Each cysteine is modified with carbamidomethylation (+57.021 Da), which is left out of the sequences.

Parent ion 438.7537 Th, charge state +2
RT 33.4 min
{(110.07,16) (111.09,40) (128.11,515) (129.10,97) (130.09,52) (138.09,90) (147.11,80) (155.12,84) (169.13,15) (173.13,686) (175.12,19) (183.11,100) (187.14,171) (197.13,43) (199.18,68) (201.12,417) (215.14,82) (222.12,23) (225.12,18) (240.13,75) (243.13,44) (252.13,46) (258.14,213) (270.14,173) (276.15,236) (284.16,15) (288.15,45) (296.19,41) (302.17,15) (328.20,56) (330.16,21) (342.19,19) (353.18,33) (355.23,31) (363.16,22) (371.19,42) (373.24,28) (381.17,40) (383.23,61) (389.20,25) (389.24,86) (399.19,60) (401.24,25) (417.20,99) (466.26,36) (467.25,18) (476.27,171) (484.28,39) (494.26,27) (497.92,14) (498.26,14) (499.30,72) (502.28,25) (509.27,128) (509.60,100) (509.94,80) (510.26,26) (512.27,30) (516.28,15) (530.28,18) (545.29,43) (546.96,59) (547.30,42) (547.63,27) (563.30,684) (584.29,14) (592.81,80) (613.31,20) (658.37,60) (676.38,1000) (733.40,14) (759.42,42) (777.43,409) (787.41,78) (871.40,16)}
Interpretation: VTISSIEK, firm, 99%
PTMs: none
Mass error: -4.0 ppm
Precursor neutral mass: 875.493 Da
Order not shown by the fragments: none
Fragment annotation:
- 147.11: y1
- 276.15: y2
- 389.24: y3
- 476.27: y4
- 563.30: y5
- 676.38: y6
- 777.43: y7
- 201.12: b2
- 401.24: b4
- 129.10: y1-H2O
- 130.09: y1-NH3
- 258.14: y2-H2O
- 545.29: y5-H2O
- 658.37: y6-H2O
- 759.42: y7-H2O
- 183.11: b2-H2O
- 296.19: b3-H2O
- 383.23: b4-H2O
- 173.13: a2
- 373.24: a4
- 187.14: int(TI-CO)
- 197.13: int(TI-H2O)
- 215.14: int(TI)
- 225.12: int(IE-H2O)
- 243.13: int(IE)
- 270.14: int(ISS-H2O)
- 284.16: int(TIS-H2O)
- 288.15: int(ISS)
- 302.17: int(TIS)
- 330.16: int(SIE)
- 389.20: int(TISS)
- 417.20: int(SSIE)

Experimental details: The sample was sourced from Homo sapiens. The technique used to fragment the peptides was HCD.